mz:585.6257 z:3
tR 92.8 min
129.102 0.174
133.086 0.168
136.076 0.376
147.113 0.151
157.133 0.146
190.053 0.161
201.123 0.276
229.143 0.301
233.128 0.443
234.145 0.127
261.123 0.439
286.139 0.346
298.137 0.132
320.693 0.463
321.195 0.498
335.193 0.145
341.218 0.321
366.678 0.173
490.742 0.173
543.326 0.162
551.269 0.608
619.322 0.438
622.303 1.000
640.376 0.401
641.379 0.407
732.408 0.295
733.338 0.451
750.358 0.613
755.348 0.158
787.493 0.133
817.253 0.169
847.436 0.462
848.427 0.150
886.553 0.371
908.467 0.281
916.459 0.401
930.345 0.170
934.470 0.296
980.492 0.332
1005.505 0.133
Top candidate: FPFGGLLDSAQASETSK
Confidence: 0.95
Molecular formula: C78H119N19O27 | Theoretical neutral mass: 1753.8523 Da | Error: +1.7 ppm | Intensity explained: 47% | Residues the ladder does not order: F1-L6, S13-E14
Matched peaks: 622.303 (y(6)), 750.358 (y(7)), 551.269 (y(5)), 847.436 (b(8)), 733.338 (y(7)-NH3), 619.322 (b(6)), 916.459 (b(9)-H2O), 341.218 (internal GGLL), 934.470 (b(9)), 732.408 (b(7)), 129.102 (y(1)-H2O), 366.678 (y(7)-H2O²⁺), 147.113 (y(1)), 335.193 (y(3)), 1005.505 (b(10)), 234.145 (y(2))

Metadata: Sample: Homo sapiens. Sample details: strain: U2OS; treatment: untreated; time: 0 h; extract: His10-SUMO-2 conjugate purification (denaturing). Protease: trypsin. Fragmentation by HCD.